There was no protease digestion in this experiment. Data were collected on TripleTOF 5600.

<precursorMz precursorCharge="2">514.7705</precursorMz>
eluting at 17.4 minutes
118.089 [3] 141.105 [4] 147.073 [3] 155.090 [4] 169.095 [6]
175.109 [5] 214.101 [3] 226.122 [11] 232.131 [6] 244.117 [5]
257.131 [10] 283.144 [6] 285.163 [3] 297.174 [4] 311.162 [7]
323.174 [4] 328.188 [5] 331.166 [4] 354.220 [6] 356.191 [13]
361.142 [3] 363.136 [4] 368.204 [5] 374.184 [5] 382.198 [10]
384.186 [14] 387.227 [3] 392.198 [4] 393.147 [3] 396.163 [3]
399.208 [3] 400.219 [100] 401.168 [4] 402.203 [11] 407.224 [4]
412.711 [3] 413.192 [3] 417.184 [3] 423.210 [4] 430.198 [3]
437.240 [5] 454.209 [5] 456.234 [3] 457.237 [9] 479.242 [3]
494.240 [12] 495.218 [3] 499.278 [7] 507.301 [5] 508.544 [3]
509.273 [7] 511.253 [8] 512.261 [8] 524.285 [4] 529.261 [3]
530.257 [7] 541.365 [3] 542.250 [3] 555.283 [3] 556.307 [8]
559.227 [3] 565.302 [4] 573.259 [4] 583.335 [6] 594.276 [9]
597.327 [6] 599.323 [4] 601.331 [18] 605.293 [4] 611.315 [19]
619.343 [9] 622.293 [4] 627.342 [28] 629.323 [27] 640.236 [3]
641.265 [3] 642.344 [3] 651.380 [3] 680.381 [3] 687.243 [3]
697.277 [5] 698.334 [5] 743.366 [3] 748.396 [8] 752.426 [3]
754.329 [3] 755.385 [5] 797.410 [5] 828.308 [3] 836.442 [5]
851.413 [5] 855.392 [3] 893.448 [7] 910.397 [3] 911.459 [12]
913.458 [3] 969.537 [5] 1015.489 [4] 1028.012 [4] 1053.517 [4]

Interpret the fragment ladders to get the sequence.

Precursor: m/z 514.7705; charge: 2+; neutral mass: 1027.526 Da.

Series: y; read from: C-terminus; start: water plus a proton (19.018):
y1 118.089: +99.071 = V
y2 175.109: +57.020 = G
y3 232.131: +57.022 = G
y5 400.219: +168.088 = maybe A + P; order not shown
y6 499.278: +99.059 = V
y7 556.307: +57.029 = G
y8 627.342: +71.035 = A
y? 755.385: +128.043 = maybe Q, or A + G; order not shown
Remaining mass between the last y ion and MH+: 273.15 = an unassigned stretch

The b-ion series, read from the N-terminus, with a start of 1.007 (one proton):
b? 331.166: +330.159 = an unassigned stretch
b? 402.203: +71.037 = A
b? 530.257: +128.054 = maybe Q, or A + G; order not shown
b? 629.323: +99.066 = V
b? 797.410: +168.087 = maybe A + P; order not shown
b? 911.459: +114.049 = perhaps N, or G + G
MH+ less water exceeds the last b ion by 99.06, corresponding to V

The complement of y 755.385 lies 57.01 from b 331.166: G

Reading, N- to C-terminus: <gap 273.15>GAAGV<gap 168.087>GGV (unresolved stretches are given as masses).

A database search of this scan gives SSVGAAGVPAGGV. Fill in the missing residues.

Gap 273.15 -> SSV (273.132)
Gap 168.087 -> PA (168.090)
The whole peptide comes to 1027.530 Da, against 1027.526 measured.

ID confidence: confident, 99%
Matched peaks:
- y1, 118.089
- internal PA-CO, 141.105
- a2, 147.073
- internal PA, 169.095
- y2, 175.109
- internal PAG, 226.122
- y3, 232.131
- internal PAGG, 283.144
- b4, 331.166
- b5-H2O, 384.186
- y5, 400.219
- b5, 402.203
- y6, 499.278
- b7-H2O, 512.261
- b7, 530.257
- y7, 556.307
- a8, 601.331
- b8-H2O, 611.315
- y8, 627.342
- b8, 629.323
- y10, 755.385
- b10, 797.410
- b11-H2O, 836.442
- b12-H2O, 893.448
- b12, 911.459